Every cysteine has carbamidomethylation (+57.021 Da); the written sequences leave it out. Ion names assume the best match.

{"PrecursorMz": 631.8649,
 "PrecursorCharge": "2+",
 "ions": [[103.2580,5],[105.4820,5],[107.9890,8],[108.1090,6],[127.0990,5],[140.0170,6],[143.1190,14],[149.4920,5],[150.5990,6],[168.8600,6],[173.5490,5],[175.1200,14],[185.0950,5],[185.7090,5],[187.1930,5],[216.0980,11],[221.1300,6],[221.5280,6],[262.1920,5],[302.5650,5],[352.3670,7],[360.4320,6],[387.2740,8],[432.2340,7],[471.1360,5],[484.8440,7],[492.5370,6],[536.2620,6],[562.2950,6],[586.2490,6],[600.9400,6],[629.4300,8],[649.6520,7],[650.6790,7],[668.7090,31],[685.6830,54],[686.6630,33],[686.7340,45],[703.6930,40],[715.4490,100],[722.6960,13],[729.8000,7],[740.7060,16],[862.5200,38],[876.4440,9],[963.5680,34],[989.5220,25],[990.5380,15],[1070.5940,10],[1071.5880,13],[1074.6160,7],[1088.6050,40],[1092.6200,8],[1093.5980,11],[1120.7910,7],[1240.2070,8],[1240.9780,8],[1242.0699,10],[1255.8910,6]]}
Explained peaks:
| m/z | ion |
|---|---|
| 175.1200 | y1 |
| 387.2740 | y3 |
| 715.4490 | y6 |
| 862.5200 | y7 |
| 963.5680 | y8 |
| 1092.6200 | y9 |
| 876.4440 | b8 |
| 1088.6050 | b10 |
| 1070.5940 | b10-H2O |
| 1071.5880 | b10-NH3 |
| 143.1190 | a2 |
Assignment: GLETFSQIIVR, 0.99
Mods: none
Molecular formula: C57H95N15O17
Calculated mass: 1261.7030 Da
Mass error: +9.7 ppm
Bonds covered: 6 of 10
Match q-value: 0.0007
Protein's organism: Mytilus galloprovincialis
Neutral mass: 1261.715 Da
Order taken from the database: G1-L2, S6-I8, I9-V10

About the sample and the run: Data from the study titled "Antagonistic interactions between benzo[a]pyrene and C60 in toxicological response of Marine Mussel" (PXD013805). Organism: Mytilus galloprovincialis. Sample conditions: material: digestive gland. The digesting enzyme was trypsin. Instrument for these spectra: LTQ Orbitrap Velos.